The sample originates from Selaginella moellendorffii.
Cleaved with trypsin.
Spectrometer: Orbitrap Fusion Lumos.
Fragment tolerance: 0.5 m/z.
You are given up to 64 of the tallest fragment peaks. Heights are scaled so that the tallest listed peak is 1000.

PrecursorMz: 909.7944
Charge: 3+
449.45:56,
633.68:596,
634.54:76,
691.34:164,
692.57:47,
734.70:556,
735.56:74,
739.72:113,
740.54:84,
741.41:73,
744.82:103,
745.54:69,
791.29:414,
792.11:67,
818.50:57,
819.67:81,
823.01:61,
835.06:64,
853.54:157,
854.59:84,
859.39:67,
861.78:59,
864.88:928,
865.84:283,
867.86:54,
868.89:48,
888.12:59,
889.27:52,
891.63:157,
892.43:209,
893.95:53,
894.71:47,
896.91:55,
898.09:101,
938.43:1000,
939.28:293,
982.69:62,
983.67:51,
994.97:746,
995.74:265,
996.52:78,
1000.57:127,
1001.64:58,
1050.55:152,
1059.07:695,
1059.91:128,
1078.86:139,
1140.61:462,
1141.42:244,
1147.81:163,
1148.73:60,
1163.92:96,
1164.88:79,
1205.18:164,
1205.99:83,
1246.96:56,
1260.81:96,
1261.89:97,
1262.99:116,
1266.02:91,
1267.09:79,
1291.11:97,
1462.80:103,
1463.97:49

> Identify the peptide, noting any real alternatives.
FGDEYQLFFISDPEGDKPLAAIVR
Chance of being right: 99%

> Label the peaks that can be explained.
449.45 is b4; 633.68 is y12++; 691.34 is y13++; 734.70 is y14++; 739.72 is y7; 791.29 is y15++; 853.54 is b7; 854.59 is b7 isotope; 864.88 is y16++; 867.86 is y8; 938.43 is y17++; 982.69 is y9; 994.97 is y18++ or b17++; 1000.57 is b8; 1001.64 is b8 isotope; 1059.07 is y19++; 1260.81 is b10; 1291.11 is y23++; 1462.80 is b12; 1463.97 is b12 isotope

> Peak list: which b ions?
b4, b7, b8, b10 and b12.

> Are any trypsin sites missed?
None were missed.